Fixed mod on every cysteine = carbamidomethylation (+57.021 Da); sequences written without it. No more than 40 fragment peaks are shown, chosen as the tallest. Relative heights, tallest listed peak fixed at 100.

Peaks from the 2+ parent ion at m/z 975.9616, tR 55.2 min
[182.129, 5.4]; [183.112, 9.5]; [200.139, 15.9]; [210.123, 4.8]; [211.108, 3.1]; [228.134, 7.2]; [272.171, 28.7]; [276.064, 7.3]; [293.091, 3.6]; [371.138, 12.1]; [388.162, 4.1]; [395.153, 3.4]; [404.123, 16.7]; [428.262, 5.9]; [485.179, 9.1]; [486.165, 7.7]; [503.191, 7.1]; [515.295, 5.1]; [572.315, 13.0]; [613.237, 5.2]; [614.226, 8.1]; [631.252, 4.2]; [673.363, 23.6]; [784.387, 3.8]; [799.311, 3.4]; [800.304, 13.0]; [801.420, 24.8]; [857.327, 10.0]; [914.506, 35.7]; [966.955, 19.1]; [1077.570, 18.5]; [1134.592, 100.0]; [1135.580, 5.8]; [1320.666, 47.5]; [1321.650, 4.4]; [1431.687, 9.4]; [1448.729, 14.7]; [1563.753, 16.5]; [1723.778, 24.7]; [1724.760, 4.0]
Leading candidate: QVCDQWGYLQTGSGVPR [99%]
Mods: only the fixed ones
Elemental formula: C84H127N25O27S
Share of listed intensity explained: 94%
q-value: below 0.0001
From protein: Uncharacterized protein (SMACR_01511, A0A8S8ZJU7)
Species: Sordaria macrospora
Measured neutral mass: 1949.909 Da
Peptide ends: one end was not made by the enzyme
Order not shown by the fragments: Q1-V2, G14-V15, P16-R17
Annotation:
200.139	a2+
210.123	b2-H2O+
211.108	b2-NH3+
228.134	b2+
272.171	y2+
276.064	int CD
371.138	b3-NH3+
388.162	b3+
404.123	int CDQ
428.262	y4+
485.179	b4-H2O+
486.165	b4-NH3+
503.191	b4+
515.295	y5+
572.315	y6+
613.237	b5-H2O+
614.226	b5-NH3+
631.252	b5+
673.363	y7+
784.387	y8-NH3+
799.311	b6-H2O+
800.304	b6-NH3+
801.420	y8+
857.327	b7-NH3+
914.506	y9+
966.955	parent-H2O++
1077.570	y10+
1134.592	y11+
1320.666	y12+
1431.687	y13-NH3+
1448.729	y13+
1563.753	y14+
1723.778	y15+

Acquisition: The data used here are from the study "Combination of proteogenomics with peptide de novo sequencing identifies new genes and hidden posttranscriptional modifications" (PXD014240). organism=Sordaria macrospora. Sample details: strain: R19027 (wild type); genotype: wild type; genome: PRJNA391581; material: mycelium; time: 7 days; medium: BMM liquid medium; method: trypsin digestion, pH 8. Digested with trypsin.